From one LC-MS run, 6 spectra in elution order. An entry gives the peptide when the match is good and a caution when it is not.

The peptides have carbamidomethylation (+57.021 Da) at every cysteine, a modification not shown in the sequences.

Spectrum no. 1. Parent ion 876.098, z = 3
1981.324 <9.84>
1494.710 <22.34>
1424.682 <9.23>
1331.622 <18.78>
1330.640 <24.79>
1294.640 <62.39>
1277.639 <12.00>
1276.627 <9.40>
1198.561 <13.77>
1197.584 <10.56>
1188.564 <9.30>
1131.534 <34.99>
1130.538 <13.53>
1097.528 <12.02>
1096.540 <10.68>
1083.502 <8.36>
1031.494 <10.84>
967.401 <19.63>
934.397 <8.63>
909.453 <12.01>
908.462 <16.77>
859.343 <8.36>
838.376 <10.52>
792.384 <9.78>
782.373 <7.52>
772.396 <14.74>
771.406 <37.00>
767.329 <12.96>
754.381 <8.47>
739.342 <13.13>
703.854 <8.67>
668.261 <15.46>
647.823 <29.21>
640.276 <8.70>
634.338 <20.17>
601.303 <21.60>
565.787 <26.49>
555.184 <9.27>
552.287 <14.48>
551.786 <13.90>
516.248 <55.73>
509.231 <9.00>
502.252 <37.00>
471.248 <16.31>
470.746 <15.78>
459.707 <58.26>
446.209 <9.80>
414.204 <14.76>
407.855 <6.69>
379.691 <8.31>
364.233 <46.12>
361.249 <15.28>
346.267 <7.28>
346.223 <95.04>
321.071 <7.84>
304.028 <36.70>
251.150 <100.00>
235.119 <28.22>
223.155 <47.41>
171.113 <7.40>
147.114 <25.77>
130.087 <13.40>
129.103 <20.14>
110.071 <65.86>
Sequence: HLLPHCCIVAEPTSTHHTGDTIK with an M+2 precursor, confident
Peak identities:
m/z 110.071: imm H
m/z 129.103: y(1)-H2O
m/z 130.087: y(1)-NH3
m/z 147.114: y(1)
m/z 171.113: int. VA
m/z 223.155: a(2)
m/z 235.119: int. PH
m/z 251.150: b(2)
m/z 321.071: int. CC
m/z 346.223: b(3)-H2O
m/z 361.249: y(3)
m/z 364.233: b(3)
m/z 379.691: b(6)++
m/z 459.707: b(7)++
m/z 516.248: b(8)++
m/z 555.184: int. PHCC
m/z 565.787: b(9)++
m/z 601.303: b(10)++
m/z 634.338: y(6)
m/z 647.823: y(12)++
m/z 668.261: int. PHCCI
m/z 739.342: y(14)-NH3++
m/z 754.381: y(7)-NH3
m/z 767.329: int. PHCCIV
m/z 771.406: y(7)
m/z 908.462: y(8)
m/z 1031.494: b(8)
m/z 1096.540: y(10)
m/z 1197.584: y(11)
m/z 1276.627: y(12)-H2O
m/z 1277.639: y(12)-H2O isotope
m/z 1294.640: y(12)
m/z 1330.640: b(11)
m/z 1494.710: y(14)

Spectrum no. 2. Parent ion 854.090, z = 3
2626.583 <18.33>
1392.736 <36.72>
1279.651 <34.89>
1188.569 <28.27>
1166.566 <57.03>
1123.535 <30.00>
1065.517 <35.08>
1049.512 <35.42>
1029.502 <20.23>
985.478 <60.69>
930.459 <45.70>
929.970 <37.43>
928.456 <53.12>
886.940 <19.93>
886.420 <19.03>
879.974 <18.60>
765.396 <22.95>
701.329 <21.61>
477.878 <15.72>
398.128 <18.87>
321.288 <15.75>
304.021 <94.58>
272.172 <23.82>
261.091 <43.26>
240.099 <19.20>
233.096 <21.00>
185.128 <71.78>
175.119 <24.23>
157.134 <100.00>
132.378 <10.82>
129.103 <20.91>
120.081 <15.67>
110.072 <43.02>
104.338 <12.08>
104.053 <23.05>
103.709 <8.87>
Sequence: ALMEQQSNQHLITHNLNNNSPR with an M+1 precursor, leaning; alternatively ALMEQQSN(+0.98)QHLITHNLNNNSPR, doubtful
Peak identities (top candidate):
m/z 104.053: imm M
m/z 110.072: imm H
m/z 157.134: a(2)
m/z 175.119: y(1)
m/z 185.128: b(2)
m/z 233.096: int. ME-CO
m/z 261.091: int. ME
m/z 272.172: y(2)
m/z 701.329: b(6)
m/z 765.396: y(13)++
m/z 928.456: y(8)
m/z 929.970: b(16)++
m/z 985.478: y(17)-NH3++
m/z 1049.512: y(18)-NH3++
m/z 1065.517: y(9)
m/z 1166.566: y(10)
m/z 1279.651: y(11)
m/z 1392.736: y(12)

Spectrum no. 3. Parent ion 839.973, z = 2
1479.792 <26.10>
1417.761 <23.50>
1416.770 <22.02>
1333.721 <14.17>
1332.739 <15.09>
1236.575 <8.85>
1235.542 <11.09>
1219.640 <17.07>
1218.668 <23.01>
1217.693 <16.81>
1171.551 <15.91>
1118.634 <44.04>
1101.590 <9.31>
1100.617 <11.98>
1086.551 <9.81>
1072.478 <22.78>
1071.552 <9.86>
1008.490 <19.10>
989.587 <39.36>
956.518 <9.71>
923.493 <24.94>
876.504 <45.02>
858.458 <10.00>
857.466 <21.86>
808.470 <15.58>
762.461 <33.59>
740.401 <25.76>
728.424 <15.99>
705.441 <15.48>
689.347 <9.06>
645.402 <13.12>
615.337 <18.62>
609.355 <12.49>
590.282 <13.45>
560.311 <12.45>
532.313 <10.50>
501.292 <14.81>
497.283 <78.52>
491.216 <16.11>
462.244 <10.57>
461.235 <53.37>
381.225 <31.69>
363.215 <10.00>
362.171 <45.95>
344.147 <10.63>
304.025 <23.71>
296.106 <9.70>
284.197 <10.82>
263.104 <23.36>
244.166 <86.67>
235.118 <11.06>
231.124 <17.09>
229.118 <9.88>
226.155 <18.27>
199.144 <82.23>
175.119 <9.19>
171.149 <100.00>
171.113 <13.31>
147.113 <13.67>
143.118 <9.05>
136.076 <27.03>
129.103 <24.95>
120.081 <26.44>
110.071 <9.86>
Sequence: VVFDVELNGPVKHPK with an M+1 precursor, confident
Peak identities:
m/z 110.071: imm H
m/z 120.081: imm F
m/z 129.103: y(1)-H2O
m/z 147.113: y(1)
m/z 171.149: a(2)
m/z 199.144: b(2)
m/z 226.155: y(2)-H2O
m/z 229.118: int. VE
m/z 235.118: int. HP
m/z 244.166: y(2)
m/z 263.104: int. FD
m/z 344.147: int. DVE
m/z 362.171: int. VFD
m/z 363.215: y(3)-H2O
m/z 381.225: y(3)
m/z 461.235: b(4)
m/z 491.216: int. FDVE
m/z 532.313: a(5)
m/z 560.311: b(5)
m/z 609.355: y(11)++
m/z 689.347: b(6)
m/z 705.441: y(6)
m/z 740.401: y(13)++
m/z 762.461: y(7)
m/z 876.504: y(8)
m/z 989.587: y(9)
m/z 1100.617: y(10)-H2O
m/z 1118.634: y(10)
m/z 1217.693: y(11)
m/z 1332.739: y(12)
m/z 1416.770: b(13)-H2O
m/z 1417.761: b(13)-NH3
m/z 1479.792: y(13)

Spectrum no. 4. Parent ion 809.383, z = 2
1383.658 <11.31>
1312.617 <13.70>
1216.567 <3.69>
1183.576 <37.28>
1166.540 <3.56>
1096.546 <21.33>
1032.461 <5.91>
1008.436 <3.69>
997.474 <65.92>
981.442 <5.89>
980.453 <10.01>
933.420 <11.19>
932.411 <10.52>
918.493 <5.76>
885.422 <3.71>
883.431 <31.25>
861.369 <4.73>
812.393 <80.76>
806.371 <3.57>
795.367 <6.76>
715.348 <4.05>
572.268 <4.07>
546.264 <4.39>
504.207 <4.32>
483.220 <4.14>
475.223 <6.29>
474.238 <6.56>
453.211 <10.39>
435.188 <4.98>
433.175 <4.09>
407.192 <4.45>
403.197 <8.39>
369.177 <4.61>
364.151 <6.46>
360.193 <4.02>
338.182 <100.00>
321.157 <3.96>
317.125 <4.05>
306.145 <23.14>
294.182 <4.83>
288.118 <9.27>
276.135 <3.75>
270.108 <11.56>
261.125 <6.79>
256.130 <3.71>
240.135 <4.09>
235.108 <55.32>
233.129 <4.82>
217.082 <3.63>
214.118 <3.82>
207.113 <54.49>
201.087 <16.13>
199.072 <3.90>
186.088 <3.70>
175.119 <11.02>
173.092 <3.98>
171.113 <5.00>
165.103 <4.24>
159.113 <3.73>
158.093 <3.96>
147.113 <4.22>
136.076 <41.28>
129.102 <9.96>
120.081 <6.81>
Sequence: AYAESVNAPYVN(+0.98)YR, confident
Peak identities:
m/z 136.076: imm Y
m/z 158.093: y(1)-NH3
m/z 173.092: int. AE-CO
m/z 175.119: y(1)
m/z 186.088: int. NA
m/z 199.072: int. ES-H2O
m/z 201.087: int. AE
m/z 207.113: a(2)
m/z 214.118: int. VN
m/z 217.082: int. ES
m/z 233.129: int. PY-CO
m/z 235.108: b(2)
m/z 261.125: int. PY
m/z 270.108: int. AES-H2O
m/z 288.118: int. AES
m/z 306.145: b(3)
m/z 321.157: y(2)-NH3
m/z 338.182: y(2)
m/z 360.193: int. PYV
m/z 364.151: int. YAE
m/z 407.192: a(4)
m/z 435.188: b(4)
m/z 453.211: y(3)
m/z 504.207: b(5)-H2O
m/z 715.348: y(5)
m/z 795.367: y(6)-NH3
m/z 806.371: b(8)
m/z 812.393: y(6)
m/z 883.431: y(7)
m/z 980.453: y(8)-NH3
m/z 997.474: y(8)
m/z 1096.546: y(9)
m/z 1166.540: y(10)-NH3
m/z 1183.576: y(10)
m/z 1312.617: y(11)
m/z 1383.658: y(12)

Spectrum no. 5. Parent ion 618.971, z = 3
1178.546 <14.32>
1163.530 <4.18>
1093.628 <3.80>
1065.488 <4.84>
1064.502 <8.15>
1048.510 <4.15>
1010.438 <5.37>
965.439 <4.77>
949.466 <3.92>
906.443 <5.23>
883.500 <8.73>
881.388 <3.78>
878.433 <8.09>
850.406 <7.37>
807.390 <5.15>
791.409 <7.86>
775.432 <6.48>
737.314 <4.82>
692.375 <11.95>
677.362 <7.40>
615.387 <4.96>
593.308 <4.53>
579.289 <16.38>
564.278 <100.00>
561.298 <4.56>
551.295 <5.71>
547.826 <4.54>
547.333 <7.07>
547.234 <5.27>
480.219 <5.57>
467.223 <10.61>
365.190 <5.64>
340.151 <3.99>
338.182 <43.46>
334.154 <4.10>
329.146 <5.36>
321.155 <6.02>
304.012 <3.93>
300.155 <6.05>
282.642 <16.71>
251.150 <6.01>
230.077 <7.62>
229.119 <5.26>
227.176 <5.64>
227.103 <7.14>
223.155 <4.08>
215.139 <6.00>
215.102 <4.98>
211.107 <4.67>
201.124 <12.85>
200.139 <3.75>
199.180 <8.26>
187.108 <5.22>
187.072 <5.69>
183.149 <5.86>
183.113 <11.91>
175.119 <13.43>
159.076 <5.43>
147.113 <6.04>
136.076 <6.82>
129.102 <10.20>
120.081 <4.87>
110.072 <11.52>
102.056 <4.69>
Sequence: VDNIHIN(+0.98)AADNLPEYR, confident
Peak identities:
m/z 102.056: imm E
m/z 110.072: imm H
m/z 136.076: imm Y
m/z 159.076: int. N(+0.98)A-CO
m/z 175.119: y(1)
m/z 187.072: int. N(+0.98)A
m/z 187.108: a(2)
m/z 201.124: int. IN(+0.98)-CO
m/z 215.102: b(2)
m/z 223.155: int. IH-CO
m/z 227.103: int. PE
m/z 229.119: int. IN(+0.98)
m/z 230.077: int. DN
m/z 251.150: int. IH
m/z 282.642: y(4)++
m/z 300.155: int. IN(+0.98)A
m/z 321.155: y(2)-NH3
m/z 329.146: b(3)
m/z 338.182: y(2)
m/z 365.190: int. NIH
m/z 467.223: y(3)
m/z 480.219: int. DNIH
m/z 551.295: a(5)
m/z 564.278: y(4)
m/z 579.289: b(5)
m/z 677.362: y(5)
m/z 692.375: b(6)
m/z 791.409: y(6)
m/z 807.390: b(7)
m/z 878.433: b(8)
m/z 906.443: y(7)
m/z 949.466: b(9)
m/z 1048.510: y(9)
m/z 1064.502: b(10)
m/z 1163.530: y(10)
m/z 1178.546: b(11)

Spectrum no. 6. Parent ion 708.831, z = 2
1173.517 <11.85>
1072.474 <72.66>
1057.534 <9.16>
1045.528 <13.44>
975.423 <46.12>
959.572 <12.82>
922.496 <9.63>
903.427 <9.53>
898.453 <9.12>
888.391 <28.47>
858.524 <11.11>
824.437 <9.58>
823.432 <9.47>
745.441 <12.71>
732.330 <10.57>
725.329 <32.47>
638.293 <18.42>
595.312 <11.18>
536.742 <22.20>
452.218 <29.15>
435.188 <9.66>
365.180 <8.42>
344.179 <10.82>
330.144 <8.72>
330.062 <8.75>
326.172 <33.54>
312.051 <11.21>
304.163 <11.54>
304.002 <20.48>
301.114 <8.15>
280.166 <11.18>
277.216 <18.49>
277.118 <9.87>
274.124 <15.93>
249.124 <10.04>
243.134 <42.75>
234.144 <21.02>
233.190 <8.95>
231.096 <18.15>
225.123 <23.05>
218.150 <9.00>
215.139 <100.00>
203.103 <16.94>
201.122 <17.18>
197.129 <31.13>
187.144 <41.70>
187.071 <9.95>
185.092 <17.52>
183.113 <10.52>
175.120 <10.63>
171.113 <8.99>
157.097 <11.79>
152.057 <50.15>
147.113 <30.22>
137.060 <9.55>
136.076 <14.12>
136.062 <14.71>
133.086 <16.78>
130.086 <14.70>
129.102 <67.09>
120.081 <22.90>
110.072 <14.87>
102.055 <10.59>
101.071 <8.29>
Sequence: ELTPSYSWSMSK with an M+1 precursor, confident
Peak identities:
m/z 102.055: a(1)
m/z 129.102: y(1)-H2O
m/z 130.086: y(1)-NH3
m/z 136.076: imm Y
m/z 147.113: y(1)
m/z 157.097: int. PS-CO
m/z 185.092: int. PS
m/z 215.139: a(2)
m/z 225.123: b(2)-H2O
m/z 234.144: y(2)
m/z 243.134: b(2)
m/z 326.172: b(3)-H2O
m/z 344.179: b(3)
m/z 365.180: y(3)
m/z 435.188: y(4)-NH3
m/z 452.218: y(4)
m/z 536.742: y(9)++
m/z 638.293: y(5)
m/z 725.329: y(6)
m/z 888.391: y(7)
m/z 975.423: y(8)
m/z 1072.474: y(9)
m/z 1173.517: y(10)

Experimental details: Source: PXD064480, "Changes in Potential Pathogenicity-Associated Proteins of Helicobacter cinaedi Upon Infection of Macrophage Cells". Sample from Helicobacter cinaedi CCUG 18818 = ATCC BAA-847. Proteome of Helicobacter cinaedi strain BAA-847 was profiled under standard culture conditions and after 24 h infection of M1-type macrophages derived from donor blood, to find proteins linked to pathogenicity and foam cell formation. Experimental condition: strain: ATCC BAA-847. Proteolytic enzyme: trypsin. The spectra were recorded on Q Exactive HF.